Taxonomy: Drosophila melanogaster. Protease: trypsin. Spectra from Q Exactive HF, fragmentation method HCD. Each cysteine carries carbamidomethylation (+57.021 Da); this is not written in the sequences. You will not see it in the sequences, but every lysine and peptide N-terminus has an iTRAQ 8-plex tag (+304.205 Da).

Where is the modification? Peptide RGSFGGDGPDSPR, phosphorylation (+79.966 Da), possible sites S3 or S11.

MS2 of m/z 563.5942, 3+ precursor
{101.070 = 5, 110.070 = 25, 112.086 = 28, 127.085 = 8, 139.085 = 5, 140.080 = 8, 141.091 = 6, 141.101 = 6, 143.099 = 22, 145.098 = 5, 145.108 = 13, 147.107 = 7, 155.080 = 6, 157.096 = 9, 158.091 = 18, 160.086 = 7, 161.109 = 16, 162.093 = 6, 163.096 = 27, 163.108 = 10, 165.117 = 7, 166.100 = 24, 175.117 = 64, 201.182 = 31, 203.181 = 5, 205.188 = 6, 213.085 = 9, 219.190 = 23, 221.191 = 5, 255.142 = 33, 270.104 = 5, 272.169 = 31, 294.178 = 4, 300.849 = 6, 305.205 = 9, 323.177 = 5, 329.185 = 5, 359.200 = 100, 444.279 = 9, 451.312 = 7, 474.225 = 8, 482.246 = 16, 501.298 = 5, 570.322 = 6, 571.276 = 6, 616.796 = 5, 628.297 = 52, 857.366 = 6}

S3 accounts for y3 at 359.200, y4 at 474.225 and y6 at 628.297, which S11 cannot do. The site of modification is S3; the peptide is RGS(ph)FGGDGPDSPR.

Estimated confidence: secure, 99%
Fragment ions:
  359.200 y3
  175.117 y1
  628.297 y6
  255.142 y2-NH3
  272.169 y2
  112.086 immonium R-NH3
  158.091 y1-NH3
  482.246 b7-H3PO4++
  213.085 PD internal
  127.085 GP-CO internal
  474.225 y4
  857.366 y9
  571.276 y5
  155.080 GP internal
  270.104 DGP internal
  501.298 b2-NH3
  616.796 b10-H3PO4++
  294.178 b3-H3PO4++